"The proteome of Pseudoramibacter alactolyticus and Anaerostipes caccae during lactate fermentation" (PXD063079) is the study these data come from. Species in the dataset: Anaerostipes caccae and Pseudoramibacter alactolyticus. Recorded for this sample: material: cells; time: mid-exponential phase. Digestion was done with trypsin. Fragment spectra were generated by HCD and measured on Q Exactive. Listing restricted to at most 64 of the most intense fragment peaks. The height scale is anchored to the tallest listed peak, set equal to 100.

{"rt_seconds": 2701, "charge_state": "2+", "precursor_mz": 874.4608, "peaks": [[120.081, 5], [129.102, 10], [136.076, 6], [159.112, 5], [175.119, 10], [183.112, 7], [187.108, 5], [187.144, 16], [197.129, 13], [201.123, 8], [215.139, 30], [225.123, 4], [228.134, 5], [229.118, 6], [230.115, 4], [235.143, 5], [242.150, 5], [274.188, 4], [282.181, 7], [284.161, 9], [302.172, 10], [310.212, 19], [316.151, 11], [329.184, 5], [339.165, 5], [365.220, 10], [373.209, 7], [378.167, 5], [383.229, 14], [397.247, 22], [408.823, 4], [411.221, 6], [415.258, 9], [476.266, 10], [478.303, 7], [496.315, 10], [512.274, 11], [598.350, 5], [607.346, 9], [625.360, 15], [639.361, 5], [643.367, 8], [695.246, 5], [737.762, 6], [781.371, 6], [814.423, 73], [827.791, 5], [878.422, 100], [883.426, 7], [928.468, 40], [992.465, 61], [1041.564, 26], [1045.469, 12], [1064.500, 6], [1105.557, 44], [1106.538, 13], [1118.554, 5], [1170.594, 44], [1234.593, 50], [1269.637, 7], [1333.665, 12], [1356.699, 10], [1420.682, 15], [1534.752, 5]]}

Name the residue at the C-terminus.
The residue is arginine (R).

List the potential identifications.
LTLSVELNPGM(+15.99)TAMVR
Match probability: 0.90
Close rivals: LTLSVELNPGMTAM(+15.99)VR, probability 0.05
The peaks do not settle the modification site.

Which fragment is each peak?
159.112 = int. SV-CO | 175.119 = y1 | 183.112 = int. LS-H2O | 187.108 = int. SV | 187.144 = a2 | 197.129 = b2-H2O | 201.123 = int. LS | 215.139 = b2 | 228.134 = int. LN | 229.118 = int. VE | 274.188 = y2 | 284.161 = int. TLS-H2O | 302.172 = int. TLS | 310.212 = b3-H2O | 316.151 = int. SVE | 397.247 = b4-H2O | 415.258 = b4 | 476.266 = y4 | 496.315 = b5-H2O | 625.360 = b6-H2O | 643.367 = b6 | 781.371 = y7 | 814.423 = y8-CH4SO | 878.422 = y8 | 928.468 = y9-CH4SO | 992.465 = y9 | 1105.557 = y10 | 1170.594 = y11-CH4SO | 1234.593 = y11 | 1333.665 = y12 | 1356.699 = y13-CH4SO | 1420.682 = y13

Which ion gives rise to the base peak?
The ion at m/z 878.422 is y8, corresponding to the last 8 residues (PGMTAMVR), charge 1+.

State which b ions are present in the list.
b2, b4 and b6.